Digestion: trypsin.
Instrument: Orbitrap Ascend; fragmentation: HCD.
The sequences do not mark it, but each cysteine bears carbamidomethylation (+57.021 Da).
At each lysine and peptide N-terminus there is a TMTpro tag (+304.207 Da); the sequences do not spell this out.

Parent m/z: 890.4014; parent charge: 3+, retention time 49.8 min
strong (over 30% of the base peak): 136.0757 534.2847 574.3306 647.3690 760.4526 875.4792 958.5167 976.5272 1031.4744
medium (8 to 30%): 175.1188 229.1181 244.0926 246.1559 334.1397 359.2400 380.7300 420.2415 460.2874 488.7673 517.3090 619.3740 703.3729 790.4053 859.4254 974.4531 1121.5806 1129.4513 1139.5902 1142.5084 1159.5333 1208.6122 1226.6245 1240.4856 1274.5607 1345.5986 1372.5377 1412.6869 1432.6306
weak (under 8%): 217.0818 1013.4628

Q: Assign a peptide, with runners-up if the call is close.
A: DNLLDTYSADQGDS[+79.9663]SEGGTLAR
How sure: 95%
Alternatives: none

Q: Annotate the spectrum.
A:
136.0757,imm Y
175.1188,y1
217.0818,internal-DT
229.1181,internal-LD
244.0926,internal-DQ
246.1559,y2
359.2400,y3
420.2415,b1
460.2874,y4
517.3090,y5
534.2847,b2
574.3306,y6
619.3740,a3
647.3690,b3
703.3729,y7
760.4526,b4
790.4053,y8
859.4254,y9-H3PO4
875.4792,b5
958.5167,b6-H2O
974.4531,y10-H3PO4
976.5272,b6
1031.4744,y11-H3PO4
1121.5806,b7-H2O
1129.4513,y11
1139.5902,b7
1159.5333,y12-H3PO4
1208.6122,b8-H2O
1226.6245,b8
1240.4856,y12-NH3
1274.5607,y13-H3PO4
1345.5986,y14-H3PO4
1372.5377,y13
1412.6869,b10
1432.6306,y15-H3PO4

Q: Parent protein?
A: Sulfhydryl oxidase 2 (QSOX2, Q6ZRP7), residues 565 to 586.

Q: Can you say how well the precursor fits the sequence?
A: The mass error is -0.1 ppm, as the calculated m/z is 890.4015.

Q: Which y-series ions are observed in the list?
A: y1, y2, y3, y4, y5, y6, y7, y8, y11 and y13.

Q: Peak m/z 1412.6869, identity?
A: The peak at m/z 1412.6869 is assigned to b10, which represents the first 10 residues (DNLLDTYSAD), charge 1+.